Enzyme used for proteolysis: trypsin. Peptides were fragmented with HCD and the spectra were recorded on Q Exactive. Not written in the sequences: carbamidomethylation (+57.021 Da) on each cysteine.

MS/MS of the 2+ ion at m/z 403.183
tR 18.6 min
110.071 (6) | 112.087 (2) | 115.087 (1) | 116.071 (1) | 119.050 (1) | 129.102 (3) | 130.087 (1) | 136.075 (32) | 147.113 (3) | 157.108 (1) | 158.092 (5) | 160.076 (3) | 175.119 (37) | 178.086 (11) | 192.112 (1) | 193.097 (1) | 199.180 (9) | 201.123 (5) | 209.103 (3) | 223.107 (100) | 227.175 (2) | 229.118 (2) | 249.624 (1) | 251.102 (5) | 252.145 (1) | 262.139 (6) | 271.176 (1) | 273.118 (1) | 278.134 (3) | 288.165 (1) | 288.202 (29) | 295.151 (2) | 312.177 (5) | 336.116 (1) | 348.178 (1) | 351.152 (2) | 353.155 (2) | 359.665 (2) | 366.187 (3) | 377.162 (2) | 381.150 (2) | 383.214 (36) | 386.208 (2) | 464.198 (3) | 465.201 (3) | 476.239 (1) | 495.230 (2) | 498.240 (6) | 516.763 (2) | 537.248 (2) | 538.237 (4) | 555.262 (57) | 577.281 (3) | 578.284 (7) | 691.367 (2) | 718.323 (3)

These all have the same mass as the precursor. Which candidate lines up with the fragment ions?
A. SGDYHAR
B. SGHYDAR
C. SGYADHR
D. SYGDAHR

D
Compare the matched b and y ions: 4 for A, 3 for B, 6 for C and 10 for D.

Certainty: firm
Assignments: 175.119 (y1 +R), 312.177 (y2 +H), 383.214 (y3 +A), 498.240 (y4 +D), 249.624 (y4^2+), 555.262 (y5 +G), 278.134 (y5^2+), 718.323 (y6 +Y), 359.665 (y6^2+), 251.102 (b2 +SY), 157.108 (y1-18), 158.092 (y1-17), 295.151 (y2-17), 366.187 (y3-17), 537.248 (y5-18), 538.237 (y5-17), 351.152 (y6-17^2+), 223.107 (a2), 209.103 (int. AH), 336.116 (int. YGD), 381.150 (int. GDAH), 110.071 (imm(H)), 112.087 (imm(R-17)), 136.075 (imm(Y))